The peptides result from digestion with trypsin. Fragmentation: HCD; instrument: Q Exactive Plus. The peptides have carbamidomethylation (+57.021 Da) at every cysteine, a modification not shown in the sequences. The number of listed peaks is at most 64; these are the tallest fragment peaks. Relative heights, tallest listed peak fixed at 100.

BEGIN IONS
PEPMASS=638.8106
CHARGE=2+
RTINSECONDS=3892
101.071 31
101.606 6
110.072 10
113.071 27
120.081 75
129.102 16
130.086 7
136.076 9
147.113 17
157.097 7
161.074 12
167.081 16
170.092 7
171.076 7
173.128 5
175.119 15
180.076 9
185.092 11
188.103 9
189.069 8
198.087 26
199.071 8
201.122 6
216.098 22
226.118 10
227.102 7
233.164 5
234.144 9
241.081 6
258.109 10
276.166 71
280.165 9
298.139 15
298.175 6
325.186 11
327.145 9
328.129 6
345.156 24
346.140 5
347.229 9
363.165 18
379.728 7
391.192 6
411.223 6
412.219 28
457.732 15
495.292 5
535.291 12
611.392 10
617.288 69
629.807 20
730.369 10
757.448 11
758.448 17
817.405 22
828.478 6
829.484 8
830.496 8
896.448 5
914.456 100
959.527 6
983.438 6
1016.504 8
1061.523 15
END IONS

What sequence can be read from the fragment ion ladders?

Since the precursor at m/z 638.8106 has charge 2+, its neutral mass is 1275.607 Da.

y series from the C-terminal end, starting value H2O + H+ (19.018):
y1 175.119: +156.101 = R
y2 276.166: +101.047 = T
y3 391.192: +115.026 = D
y5 617.288: +226.096 = maybe E + P; order not shown
y6 730.369: +113.081 = L/I
y7 817.405: +87.036 = S
y8 914.456: +97.051 = P
y9 1061.523: +147.067 = F
Remaining mass between the last y ion and MH+: 215.09 = maybe N + T, or Q + S; order not shown

From the N-terminus, the b series, with one proton (1.007) as its origin:
b2 216.098: +215.091 = maybe N + T, or Q + S; order not shown
b3 363.165: +147.067 = F

So far the sequence reads [215.091 Da]FPSL[226.096 Da]DTR, with masses in place of the unread parts. Mass does not tell L from I, so L stands for either.

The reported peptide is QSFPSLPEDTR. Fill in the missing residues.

- QS: calculated 215.091, observed 215.091
- PE: calculated 226.095, observed 226.096
Total: 1275.610 Da calculated, 1275.607 Da from the precursor.

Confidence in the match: very strong, 99%
Peak assignments: 175.119 y1 | 276.166 y2 | 391.192 y3 | 617.288 y5 | 730.369 y6 | 817.405 y7 | 914.456 y8 | 457.732 y8^2 | 1061.523 y9 | 216.098 b2 | 363.165 b3 | 896.448 y8-H2O | 198.087 b2-H2O | 199.071 b2-NH3 | 345.156 b3-H2O | 346.140 b3-NH3 | 983.438 b9-H2O | 101.071 a1 | 188.103 a2 | 629.807 prec-H2O^2 | 157.097 int. PS-CO | 167.081 int. PS-H2O | 173.128 int. SL-CO | 185.092 int. PS | 201.122 int. SL | 227.102 int. PE | 280.165 int. PSL-H2O | 298.175 int. PSL | 120.081 immonium F